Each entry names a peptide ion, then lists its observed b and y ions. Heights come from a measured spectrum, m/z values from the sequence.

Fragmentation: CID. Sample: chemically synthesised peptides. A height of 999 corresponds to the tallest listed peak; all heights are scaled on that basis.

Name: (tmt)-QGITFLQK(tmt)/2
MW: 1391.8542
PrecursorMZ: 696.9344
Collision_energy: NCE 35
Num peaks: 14
358.229 450 b1
376.276 450 y1
415.250 500 b2
504.334 470 y2
528.334 679 b3
617.418 450 y3
629.382 360 b4
764.487 450 y4
776.450 340 b5
865.534 999 y5
889.534 410 b6
978.619 140 y6
1017.593 320 b7
1035.640 879 y7

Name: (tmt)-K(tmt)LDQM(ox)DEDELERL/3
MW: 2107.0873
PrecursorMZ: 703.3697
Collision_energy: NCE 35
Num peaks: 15
408.273 999 b3(2+)
472.302 77 b4(2+)
530.330 154 y4
545.820 77 b5(2+)
587.428 77 b1
603.334 307 b6(2+)
659.372 615 y5
667.855 77 b7(2+)
725.368 307 b8(2+)
789.890 154 b9(2+)
846.432 77 b10(2+)
903.442 230 y7
910.953 154 b11(2+)
943.598 77 b4
1293.563 77 y10

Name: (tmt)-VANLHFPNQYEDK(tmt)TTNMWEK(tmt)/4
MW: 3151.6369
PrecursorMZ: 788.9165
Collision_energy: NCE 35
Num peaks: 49
329.239 30 b1
376.276 90 y1
382.734 200 b5(2+)
400.276 20 b2
456.269 190 b6(2+)
504.795 30 b7(2+)
505.318 90 y2
514.319 150 b3
561.817 20 b8(2+)
625.846 80 b9(2+)
627.403 360 b4
634.994 30 y11(3+)
672.363 40 b13(3+)
677.680 20 y12(3+)
691.398 150 y3
706.046 50 b14(3+)
707.377 40 b10(2+)
715.694 30 y13(3+)
739.728 70 b15(3+)
748.421 470 y8(2+)
764.462 250 b5
771.899 140 b11(2+)
777.743 50 b16(3+)
797.068 100 y15(3+)
805.934 50 y9(2+)
821.423 140 b17(3+)
822.438 90 y4
829.412 80 b12(2+)
842.754 30 y16(3+)
870.456 110 y10(2+)
880.449 20 y17(3+)
883.449 100 b18(3+)
911.530 230 b6
918.463 50 y18(3+)
926.463 80 b19(3+)
936.481 90 y5
942.142 100 y19(3+)
951.987 200 y11(2+)
1008.041 80 b13(2+)
1008.583 30 b7
1016.017 40 y12(2+)
1037.529 30 y6
1058.565 10 b14(2+)
1073.038 50 y13(2+)
1121.564 999 y14(2+)
1122.626 599 b8
1138.576 20 y7
1195.099 110 y15(2+)
1495.834 10 y8

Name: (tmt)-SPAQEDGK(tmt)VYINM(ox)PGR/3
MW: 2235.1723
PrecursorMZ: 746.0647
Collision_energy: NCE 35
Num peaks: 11
317.202 91 b1
636.353 182 b8(2+)
685.888 182 b9(2+)
690.387 999 y10(2+)
767.419 91 b10(2+)
823.961 91 b11(2+)
857.420 636 b6
880.983 182 b12(2+)
954.500 91 b13(2+)
960.496 363 y15(2+)
1031.538 91 b15(2+)

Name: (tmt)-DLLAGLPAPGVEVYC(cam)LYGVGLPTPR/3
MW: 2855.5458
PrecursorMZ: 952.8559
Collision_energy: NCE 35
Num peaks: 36
345.197 35 b1
373.219 12 y3
458.281 35 b2
470.272 764 y4
571.365 129 b3
583.356 987 y5
616.826 35 y11(2+)
640.378 576 y6
642.402 176 b4
699.424 35 b5
739.446 153 y7
747.892 35 y13(2+)
796.468 317 y8
812.508 999 b6
890.459 82 y16(2+)
909.561 176 b7
938.985 141 y17(2+)
959.531 71 y9
974.503 47 y18(2+)
980.598 505 b8
1023.030 71 y19(2+)
1072.615 71 y10
1079.572 59 y20(2+)
1108.083 59 y21(2+)
1143.601 47 y22(2+)
1200.143 12 y23(2+)
1232.646 59 y11
1233.740 117 b11
1256.685 24 y24(2+)
1362.783 47 b12
1395.709 35 y12
1461.851 106 b13
1623.820 35 y14
1624.915 59 b14
1784.945 24 b15
1898.030 12 b16